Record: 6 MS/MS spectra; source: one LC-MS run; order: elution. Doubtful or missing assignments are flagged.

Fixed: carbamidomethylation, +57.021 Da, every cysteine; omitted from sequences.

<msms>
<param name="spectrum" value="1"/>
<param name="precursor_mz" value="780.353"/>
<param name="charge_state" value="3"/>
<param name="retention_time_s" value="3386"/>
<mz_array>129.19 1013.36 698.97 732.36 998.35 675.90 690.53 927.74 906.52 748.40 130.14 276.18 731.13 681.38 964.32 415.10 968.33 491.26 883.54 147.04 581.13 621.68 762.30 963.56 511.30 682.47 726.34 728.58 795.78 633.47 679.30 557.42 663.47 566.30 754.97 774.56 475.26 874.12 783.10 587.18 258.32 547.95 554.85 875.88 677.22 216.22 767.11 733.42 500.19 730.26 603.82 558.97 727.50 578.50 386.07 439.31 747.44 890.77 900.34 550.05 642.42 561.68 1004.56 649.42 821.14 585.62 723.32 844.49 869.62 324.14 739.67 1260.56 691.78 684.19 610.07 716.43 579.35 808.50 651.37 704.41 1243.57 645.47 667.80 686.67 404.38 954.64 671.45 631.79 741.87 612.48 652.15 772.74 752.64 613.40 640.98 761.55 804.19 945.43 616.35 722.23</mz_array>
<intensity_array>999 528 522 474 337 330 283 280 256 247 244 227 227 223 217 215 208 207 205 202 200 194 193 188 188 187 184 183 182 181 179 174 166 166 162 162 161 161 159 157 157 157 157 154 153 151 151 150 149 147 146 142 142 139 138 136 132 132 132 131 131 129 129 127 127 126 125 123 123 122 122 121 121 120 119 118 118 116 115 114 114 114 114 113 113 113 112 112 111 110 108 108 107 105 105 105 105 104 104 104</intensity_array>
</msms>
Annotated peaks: y1 at 147.04, y2 at 276.18, y4 at 475.26, y7 at 732.36, y9 at 998.35, y10 2+ at 557.42, y12 2+ at 679.30, y1-H2O at 129.19, y18-H3PO4 2+ at 1013.36, b13-H3PO4 2+ at 754.97, b19-H3PO4 3+ at 698.97, y11 2+ or b11-H3PO4 2+ at 621.68, p-H3PO4 3+ at 747.44, y7 iso1 at 733.42
Rank 1: SKVDDLRS(ph)DEDEHGTVAQEK as its M+1 isotope 95% or S(ph)KVDDLRSDEDEHGTVAQEK as its M+1 isotope 5%

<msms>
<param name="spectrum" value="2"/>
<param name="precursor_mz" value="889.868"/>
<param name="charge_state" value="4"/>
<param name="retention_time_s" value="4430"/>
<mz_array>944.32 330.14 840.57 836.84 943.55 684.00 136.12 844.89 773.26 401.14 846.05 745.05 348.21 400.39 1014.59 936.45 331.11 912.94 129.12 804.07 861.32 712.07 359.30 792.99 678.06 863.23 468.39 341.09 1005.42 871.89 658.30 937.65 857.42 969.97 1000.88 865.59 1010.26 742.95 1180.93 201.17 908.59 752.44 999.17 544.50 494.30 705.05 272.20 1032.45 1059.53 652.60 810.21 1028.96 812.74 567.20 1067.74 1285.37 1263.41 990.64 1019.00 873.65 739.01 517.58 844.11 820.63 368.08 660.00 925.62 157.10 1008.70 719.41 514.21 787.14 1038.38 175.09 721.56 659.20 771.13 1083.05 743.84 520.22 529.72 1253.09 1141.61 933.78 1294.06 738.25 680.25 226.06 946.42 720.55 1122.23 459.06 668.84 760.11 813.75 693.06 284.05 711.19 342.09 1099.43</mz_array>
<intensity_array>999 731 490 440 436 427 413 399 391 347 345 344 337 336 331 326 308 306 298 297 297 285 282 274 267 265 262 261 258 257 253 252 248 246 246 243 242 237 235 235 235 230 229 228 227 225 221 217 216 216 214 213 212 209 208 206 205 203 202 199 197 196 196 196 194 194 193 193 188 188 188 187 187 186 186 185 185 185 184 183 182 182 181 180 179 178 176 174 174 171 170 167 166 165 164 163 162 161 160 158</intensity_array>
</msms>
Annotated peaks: y1 at 175.09, y2 at 272.20, y3 at 400.39, y5 at 658.30, y6 at 773.26, y7 at 936.45, b2 at 201.17, b3 at 348.21, b4-H2O at 401.14, b5-H2O at 514.21, b3-H2O or y5 2+ at 330.14, b18 2+ or y17 2+ at 1067.74, Y immonium at 136.12
Rank 1: EAM(ox)AIS(ph)EHNVKDDSDLS(ph)DKDNEYDEEKPR as its M+1 isotope 50% or EAM(ox)AIS(ph)EHNVKDDS(ph)DLSDKDNEYDEEKPR as its M+1 isotope 45%

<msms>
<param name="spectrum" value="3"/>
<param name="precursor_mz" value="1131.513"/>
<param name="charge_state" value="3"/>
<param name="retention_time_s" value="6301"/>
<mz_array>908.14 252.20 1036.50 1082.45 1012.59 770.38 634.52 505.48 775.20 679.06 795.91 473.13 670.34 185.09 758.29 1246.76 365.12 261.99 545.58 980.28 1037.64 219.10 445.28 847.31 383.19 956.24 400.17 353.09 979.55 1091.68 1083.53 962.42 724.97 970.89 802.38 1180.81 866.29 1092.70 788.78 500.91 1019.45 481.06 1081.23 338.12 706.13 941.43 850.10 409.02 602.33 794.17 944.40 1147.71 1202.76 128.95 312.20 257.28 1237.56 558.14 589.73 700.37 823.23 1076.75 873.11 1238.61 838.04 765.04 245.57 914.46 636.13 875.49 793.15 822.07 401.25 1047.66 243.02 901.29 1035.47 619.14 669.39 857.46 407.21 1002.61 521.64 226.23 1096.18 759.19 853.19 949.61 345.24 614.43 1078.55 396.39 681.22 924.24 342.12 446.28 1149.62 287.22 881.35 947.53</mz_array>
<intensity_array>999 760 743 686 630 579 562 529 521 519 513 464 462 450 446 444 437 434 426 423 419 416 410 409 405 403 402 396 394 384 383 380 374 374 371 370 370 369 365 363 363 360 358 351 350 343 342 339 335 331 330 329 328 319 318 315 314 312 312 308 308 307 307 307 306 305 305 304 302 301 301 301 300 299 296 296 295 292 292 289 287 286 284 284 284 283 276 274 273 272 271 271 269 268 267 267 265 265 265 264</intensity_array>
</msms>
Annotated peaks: y2 at 261.99, y3 at 409.02, y7 at 866.29, y8 at 979.55, y9 at 1076.75, y10 at 1147.71, y19 2+ at 1078.55, b2 at 252.20, b9 at 1036.50, b10 at 1149.62, b11 2+ or b5-NH3 at 619.14, b9 iso1 at 1037.64
Rank 1: NHQQQSAIELSEASENAET(ph)PAPLTLENM(ox)DK as its M+1 isotope 35% or NHQQQSAIELS(ph)EASENAETPAPLTLENM(ox)DK as its M+1 isotope 35% or NHQQQSAIELSEAS(ph)ENAETPAPLTLENM(ox)DK as its M+1 isotope 10%

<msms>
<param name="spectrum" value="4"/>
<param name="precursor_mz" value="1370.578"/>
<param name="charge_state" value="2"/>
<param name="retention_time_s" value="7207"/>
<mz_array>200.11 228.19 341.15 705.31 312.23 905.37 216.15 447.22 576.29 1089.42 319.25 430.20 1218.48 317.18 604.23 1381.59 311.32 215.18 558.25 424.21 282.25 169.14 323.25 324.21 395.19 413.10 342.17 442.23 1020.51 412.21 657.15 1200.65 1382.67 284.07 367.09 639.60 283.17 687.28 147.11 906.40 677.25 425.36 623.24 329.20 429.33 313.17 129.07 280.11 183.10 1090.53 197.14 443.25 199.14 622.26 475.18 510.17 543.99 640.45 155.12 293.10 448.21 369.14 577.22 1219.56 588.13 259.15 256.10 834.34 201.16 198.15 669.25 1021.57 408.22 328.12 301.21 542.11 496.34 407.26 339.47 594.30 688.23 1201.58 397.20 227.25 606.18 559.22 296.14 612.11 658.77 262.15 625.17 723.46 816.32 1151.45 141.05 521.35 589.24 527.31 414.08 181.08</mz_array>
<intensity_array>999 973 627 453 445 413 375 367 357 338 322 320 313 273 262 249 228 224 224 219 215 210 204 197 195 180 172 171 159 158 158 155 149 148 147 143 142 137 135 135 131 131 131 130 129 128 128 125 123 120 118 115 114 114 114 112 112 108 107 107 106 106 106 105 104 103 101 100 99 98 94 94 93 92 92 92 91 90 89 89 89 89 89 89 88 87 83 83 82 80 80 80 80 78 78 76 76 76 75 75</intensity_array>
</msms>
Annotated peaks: y1 at 147.11, y2 at 262.15, y3 at 319.25, y4 at 447.22, y5 at 576.29, y6 at 705.31, y7 at 834.34, y8 at 905.37, y9 at 1020.51, y11 2+ at 658.77, b2 at 228.19, b3 at 341.15, b4 at 442.23, y1-H2O at 129.07, y4-NH3 at 430.20, y5-H2O at 558.25, y6-H2O at 687.28, y7-H2O at 816.32, y10-H3PO4 at 1089.42, y11-H3PO4 at 1218.48, y12-H3PO4 at 1381.59, y20-H3PO4 2+ at 1151.45, b3-H2O at 323.25, b4-H2O at 424.21, a2 at 200.11, y4 iso1 at 448.21, y5 iso1 at 577.22, y8 iso1 at 906.40, y9 iso1 at 1021.57, y10-H3PO4 iso1 at 1090.53, y11-H3PO4 iso1 at 1219.56, y12-H3PO4 iso1 at 1382.67
Rank 1: NLLTNTPVDYEYES(ph)DAEEEQGDK as its M+1 isotope 90%

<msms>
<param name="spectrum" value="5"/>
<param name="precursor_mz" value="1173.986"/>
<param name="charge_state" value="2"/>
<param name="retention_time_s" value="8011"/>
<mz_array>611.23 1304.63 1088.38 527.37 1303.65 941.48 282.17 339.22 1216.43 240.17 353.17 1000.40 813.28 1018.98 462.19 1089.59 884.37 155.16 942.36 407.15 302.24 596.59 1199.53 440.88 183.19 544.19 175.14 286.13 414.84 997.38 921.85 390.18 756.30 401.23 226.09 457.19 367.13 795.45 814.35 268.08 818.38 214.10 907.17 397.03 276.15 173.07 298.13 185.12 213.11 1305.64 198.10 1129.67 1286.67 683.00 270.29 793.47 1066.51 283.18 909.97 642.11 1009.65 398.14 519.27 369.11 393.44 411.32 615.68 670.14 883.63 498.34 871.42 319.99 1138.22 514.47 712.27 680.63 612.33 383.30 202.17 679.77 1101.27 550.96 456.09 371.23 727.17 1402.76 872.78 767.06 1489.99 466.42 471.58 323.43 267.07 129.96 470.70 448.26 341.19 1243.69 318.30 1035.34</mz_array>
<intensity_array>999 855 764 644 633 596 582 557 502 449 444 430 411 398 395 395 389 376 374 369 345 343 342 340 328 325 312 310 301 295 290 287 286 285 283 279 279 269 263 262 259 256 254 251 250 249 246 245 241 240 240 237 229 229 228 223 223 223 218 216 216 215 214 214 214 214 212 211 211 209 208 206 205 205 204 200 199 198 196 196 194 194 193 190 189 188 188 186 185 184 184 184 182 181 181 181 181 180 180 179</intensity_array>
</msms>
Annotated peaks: y1 at 175.14, y2 at 276.15, y3 at 407.15, y5 at 611.23, y7 at 813.28, y8 at 941.48, y9 at 1088.38, y10 at 1216.43, y11 at 1303.65, b3-H2O at 198.10, y5 iso1 at 612.33, y7 iso1 at 814.35, y8 iso1 at 942.36
Rank 1: GSAFS(ph)PDDSVSQFQSDGFMTR as its M+1 isotope 90% or GS(ph)AFSPDDSVSQFQSDGFMTR as its M+1 isotope 5%

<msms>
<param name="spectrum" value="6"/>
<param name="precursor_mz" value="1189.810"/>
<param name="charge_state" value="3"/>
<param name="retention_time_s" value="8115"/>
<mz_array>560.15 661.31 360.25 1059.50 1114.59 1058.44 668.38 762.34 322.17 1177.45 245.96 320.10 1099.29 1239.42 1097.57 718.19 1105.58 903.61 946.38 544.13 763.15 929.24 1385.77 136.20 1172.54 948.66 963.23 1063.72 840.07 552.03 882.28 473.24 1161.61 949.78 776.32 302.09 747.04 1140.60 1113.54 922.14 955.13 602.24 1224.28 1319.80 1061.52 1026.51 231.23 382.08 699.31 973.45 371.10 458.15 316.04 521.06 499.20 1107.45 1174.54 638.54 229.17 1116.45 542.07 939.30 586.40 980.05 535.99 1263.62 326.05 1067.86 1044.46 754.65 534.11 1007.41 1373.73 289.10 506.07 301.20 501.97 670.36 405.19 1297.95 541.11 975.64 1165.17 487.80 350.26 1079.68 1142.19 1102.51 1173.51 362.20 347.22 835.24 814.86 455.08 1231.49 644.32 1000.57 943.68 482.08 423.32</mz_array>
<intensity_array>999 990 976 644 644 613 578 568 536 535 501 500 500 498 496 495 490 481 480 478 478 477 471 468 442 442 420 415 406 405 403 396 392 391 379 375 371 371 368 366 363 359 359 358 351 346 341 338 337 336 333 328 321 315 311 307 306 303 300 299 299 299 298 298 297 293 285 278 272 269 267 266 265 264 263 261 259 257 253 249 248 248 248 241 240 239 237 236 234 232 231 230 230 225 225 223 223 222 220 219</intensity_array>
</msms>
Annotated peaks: y2 at 245.96, y3 at 360.25, y4 at 473.24, y5 at 560.15, y6 at 661.31, y7 at 762.34, y9 at 1044.46, y22 2+ at 1319.80, b3 at 322.17, b4 at 423.32, b5 at 552.03, b6 at 699.31, b6 2+ at 350.26, b8 at 929.24, b9 at 1058.44, b10 2+ at 586.40, b13 2+ at 814.86, b19 2+ at 1140.60, y9-H3PO4 at 946.38, y10-H3PO4 at 1061.52, b4-H2O at 405.19, b5-H2O at 534.11, y6-NH3 or y11 2+ at 644.32, Y immonium at 136.20
Rank 1: IAHTEFDDELFT(ph)EDDGYNSQDS(ph)DTTSLNAR as its M+1 isotope 40% or IAHTEFDDELFTEDDGYNS(ph)QDS(ph)DTTSLNAR as its M+1 isotope 35% or IAHTEFDDELFTEDDGY(ph)NSQDS(ph)DTTSLNAR as its M+1 isotope 15%

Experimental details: The sample material stems from Saccharomyces cerevisiae. The study examines how the TORC1 regulators Ait1, Gcn2 and SEAC/GATOR tune TORC1 signalling in budding yeast as cells shift from glutamine to proline medium and then to complete nitrogen starvation. Phosphoproteomics, with total protein measured from the enrichment flow-through, is compared across mutant strains and nitrogen conditions. Proteins reduced/alkylated (TCEP, iodoacetamide), digested with LysC then trypsin, C18 desalted, phosphopeptides enriched with Ti(IV)-IMAC (flow-through kept for total protein); label-free LC-MS/MS on Orbitrap Fusion Lumos. The peptides result from digestion with trypsin. The mass spectrometer was Orbitrap Fusion Lumos. MS2 resolution: low (0.5 m/z tolerance).